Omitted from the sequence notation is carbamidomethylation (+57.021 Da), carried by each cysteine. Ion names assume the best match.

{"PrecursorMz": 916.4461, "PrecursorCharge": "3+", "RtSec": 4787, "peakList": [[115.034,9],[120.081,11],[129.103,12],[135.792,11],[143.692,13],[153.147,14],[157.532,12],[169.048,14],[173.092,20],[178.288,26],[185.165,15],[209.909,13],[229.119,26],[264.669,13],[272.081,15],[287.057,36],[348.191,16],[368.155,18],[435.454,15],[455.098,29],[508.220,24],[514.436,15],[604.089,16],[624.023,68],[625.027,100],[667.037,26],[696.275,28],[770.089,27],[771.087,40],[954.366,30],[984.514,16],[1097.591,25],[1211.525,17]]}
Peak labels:
mz,ion
348.191,y3 +NSK
508.220,y4 +C
696.275,y6 +GM
954.366,y8 +EE
229.119,b2 +ID
984.514,b9
1097.591,b10 +L
129.103,y1-H2O
Candidate sequences:
#1 IDIVEKGDNLVLVEQQEEGMCNSK (90%)
PTMs: only the fixed ones; Chemical formula: C114H191N31O43S2; Monoisotopic mass: 2746.3153 Da; Intensity explained: 23%; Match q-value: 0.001; Observed mass: 2746.316 Da; Order not fixed by the main ion series: I1-D2, I3-N9, V11-Q16, G19-M20, N22-K24

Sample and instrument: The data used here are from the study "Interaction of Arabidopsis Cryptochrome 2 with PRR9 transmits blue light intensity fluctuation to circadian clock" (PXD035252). This one is from Arabidopsis thaliana. Sample conditions: genotype: PRR9:PRR9-GFP transgenic; material: seedlings; treatment: blue light 40 µmol m-2 s-1; time: 5 h blue light from ZT0 (ZT5); medium: MS medium with 3% sucrose; extract: GFP-Trap immunoprecipitation of PRR9-GFP, on-bead trypsin digest. The enzyme used for digestion was trypsin. MS2 spectra: HCD, acquired on Orbitrap Fusion Lumos.